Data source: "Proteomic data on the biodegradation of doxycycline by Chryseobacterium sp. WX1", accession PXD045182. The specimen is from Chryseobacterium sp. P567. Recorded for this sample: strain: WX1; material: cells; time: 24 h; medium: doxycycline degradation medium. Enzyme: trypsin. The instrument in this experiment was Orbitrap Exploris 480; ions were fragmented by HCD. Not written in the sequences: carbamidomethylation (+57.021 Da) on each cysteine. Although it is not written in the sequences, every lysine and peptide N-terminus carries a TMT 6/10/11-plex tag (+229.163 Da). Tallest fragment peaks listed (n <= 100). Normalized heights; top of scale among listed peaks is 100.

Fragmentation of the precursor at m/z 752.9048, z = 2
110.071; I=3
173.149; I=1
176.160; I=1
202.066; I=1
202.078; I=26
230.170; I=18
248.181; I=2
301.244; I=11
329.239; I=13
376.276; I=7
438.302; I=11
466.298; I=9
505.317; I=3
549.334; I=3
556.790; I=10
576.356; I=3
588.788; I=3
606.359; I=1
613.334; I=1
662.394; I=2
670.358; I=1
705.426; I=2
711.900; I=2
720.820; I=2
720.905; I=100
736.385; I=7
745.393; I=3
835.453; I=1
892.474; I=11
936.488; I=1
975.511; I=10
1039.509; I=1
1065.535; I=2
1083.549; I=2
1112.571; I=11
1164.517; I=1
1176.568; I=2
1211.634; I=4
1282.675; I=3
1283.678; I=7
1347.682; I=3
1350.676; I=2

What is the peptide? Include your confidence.
VHM[Oxidation]GVCAEK
Posterior probability: 0.99
Runners-up: none close

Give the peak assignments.
prec-CH4SO++ (720.905), cleaved tag (230.170), b1 (329.239), a1 (301.244), a2 (438.302), y8-CH4SO (1112.571), y6 (892.474), y7-CH4SO (975.511), y8-CH4SO++ (556.790), b2 (466.298), y1 (376.276), y4 (736.385), y3 (576.356), y2 (505.317), imm(H) (110.071), y8++ (588.788), b3-CH4SO (549.334), b8-CH4SO (1065.535), b5-CH4SO (705.426), y8 (1176.568), y7 (1039.509), b3 (613.334), b4-CH4SO (606.359), y5 (835.453), b7-CH4SO (936.488), b4 (670.358)

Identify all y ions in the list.
y1, y2, y3, y4, y5, y6, y7 and y8.

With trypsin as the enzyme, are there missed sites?
No missed sites.